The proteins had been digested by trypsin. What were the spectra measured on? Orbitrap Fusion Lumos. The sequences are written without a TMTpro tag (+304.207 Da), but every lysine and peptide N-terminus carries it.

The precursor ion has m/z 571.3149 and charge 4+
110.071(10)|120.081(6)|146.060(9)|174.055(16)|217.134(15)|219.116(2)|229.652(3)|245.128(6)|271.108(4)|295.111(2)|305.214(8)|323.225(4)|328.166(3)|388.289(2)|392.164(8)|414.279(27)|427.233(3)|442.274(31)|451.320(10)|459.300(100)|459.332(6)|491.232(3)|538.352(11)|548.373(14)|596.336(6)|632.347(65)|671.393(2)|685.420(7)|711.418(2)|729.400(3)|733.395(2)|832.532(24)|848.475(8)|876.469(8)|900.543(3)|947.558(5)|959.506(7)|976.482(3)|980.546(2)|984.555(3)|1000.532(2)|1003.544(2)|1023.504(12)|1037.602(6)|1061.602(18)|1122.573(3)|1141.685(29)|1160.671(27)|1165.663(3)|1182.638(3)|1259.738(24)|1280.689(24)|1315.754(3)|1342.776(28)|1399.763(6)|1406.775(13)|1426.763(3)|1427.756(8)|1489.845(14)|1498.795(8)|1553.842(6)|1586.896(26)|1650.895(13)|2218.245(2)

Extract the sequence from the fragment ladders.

The uncharged mass of the precursor at m/z 571.3149 (4+) is 2281.230 Da.

y-ion ladder, read starting at the C-terminus, from H2O plus a proton (19.018):
y1 451.320: +432.302 = K(+304.21)
y2 548.373: +97.053 = P
y 832.532: +284.159 = a gap consistent with Q + R
y 947.558: +115.026 = D
y 1061.602: +114.044 = N
y 1160.671: +99.069 = V
y 1259.738: +99.067 = V
y 1406.775: +147.037 = M(+15.99)
y 1553.842: +147.067 = F
y 1650.895: +97.053 = P
The whole peptide (MH+) lies 631.34 above the last y ion, matching a stretch that the mass alone does not identify

Series: b; read from: N-terminus; start: a proton (1.007):
b1 442.274: +441.267 = H with the terminal +304.21
b2 632.347: +190.073 = W(+3.99)
b3 729.400: +97.053 = P
b4 876.469: +147.069 = F
b5 1023.504: +147.035 = M(+15.99)
b6 1122.573: +99.069 = V

These singly charged ions give only part of the sequence: HW(kyn)PFM(ox)VVND[284.159 Da]PK.

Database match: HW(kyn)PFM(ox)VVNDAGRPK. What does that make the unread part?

Gap 284.159 -> AGR (284.160)
Its calculated mass is 2281.229 Da, and the precursor gives 2281.230.

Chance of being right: 0.90
Interpreted peaks:
* 451.320 = y1+
* 548.373 = y2+
* 832.532 = y5+
* 947.558 = y6+
* 1061.602 = y7+
* 1160.671 = y8+
* 1259.738 = y9+
* 1406.775 = y10+
* 1553.842 = y11+
* 1650.895 = y12+
* 442.274 = b1+
* 632.347 = b2+
* 729.400 = b3+
* 876.469 = b4+
* 1023.504 = b5+
* 1122.573 = b6+
* 1342.776 = y10-CH4SO+
* 1489.845 = y11-CH4SO+
* 1586.896 = y12-CH4SO+
* 959.506 = b5-CH4SO+
* 414.279 = a1+
* 848.475 = a4+
* 217.134 = int(PF-CO)
* 245.128 = int(PF)
* 295.111 = int(FM(ox))
* 392.164 = int(PFM(ox))
* 491.232 = int(PFM(ox)V)
* 110.071 = immonium H
* 120.081 = immonium F
* 305.214 = intact tag